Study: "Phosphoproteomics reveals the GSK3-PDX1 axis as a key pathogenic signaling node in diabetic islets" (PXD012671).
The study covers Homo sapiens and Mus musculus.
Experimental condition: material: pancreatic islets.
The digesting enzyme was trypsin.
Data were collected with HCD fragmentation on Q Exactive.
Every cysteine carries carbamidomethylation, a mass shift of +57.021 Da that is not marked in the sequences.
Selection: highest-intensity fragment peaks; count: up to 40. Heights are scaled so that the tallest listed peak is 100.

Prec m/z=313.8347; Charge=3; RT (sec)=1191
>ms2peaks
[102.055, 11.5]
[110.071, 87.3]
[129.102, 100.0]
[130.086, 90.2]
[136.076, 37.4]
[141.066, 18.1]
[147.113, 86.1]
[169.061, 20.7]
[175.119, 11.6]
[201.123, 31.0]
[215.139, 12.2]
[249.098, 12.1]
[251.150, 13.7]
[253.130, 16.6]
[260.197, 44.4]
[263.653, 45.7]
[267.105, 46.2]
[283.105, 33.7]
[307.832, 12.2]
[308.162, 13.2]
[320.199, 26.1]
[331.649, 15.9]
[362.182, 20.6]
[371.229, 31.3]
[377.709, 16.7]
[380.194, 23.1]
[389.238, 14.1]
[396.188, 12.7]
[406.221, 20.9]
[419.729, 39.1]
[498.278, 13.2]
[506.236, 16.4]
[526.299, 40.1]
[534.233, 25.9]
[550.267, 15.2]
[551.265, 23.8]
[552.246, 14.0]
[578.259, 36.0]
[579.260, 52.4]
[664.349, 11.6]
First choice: QGDIHELK
Certainty: 99%
Bonds covered: 7 of 7 | Protein match: Keratin, type I cytoskeletal 23 (KRT23, Q9C075)
Marked peaks: {"102.055": "Imm-E", "110.071": "Imm-H", "129.102": "y_1-H2O", "130.086": "y_1-NH3", "147.113": "y_1", "169.061": "b_2-NH3", "251.150": "int. IH", "260.197": "y_2", "263.653": "y_4^2", "283.105": "b_3-H2O", "307.832": "prec-H2O^3", "308.162": "prec-NH3^3", "320.199": "y_5^2", "331.649": "b_6-H2O^2", "362.182": "int. IHE-H2O", "371.229": "y_3-H2O", "377.709": "y_6^2", "380.194": "int. IHE", "389.238": "y_3", "396.188": "b_4-H2O", "406.221": "y_7^2", "526.299": "y_4", "534.233": "b_5-NH3"}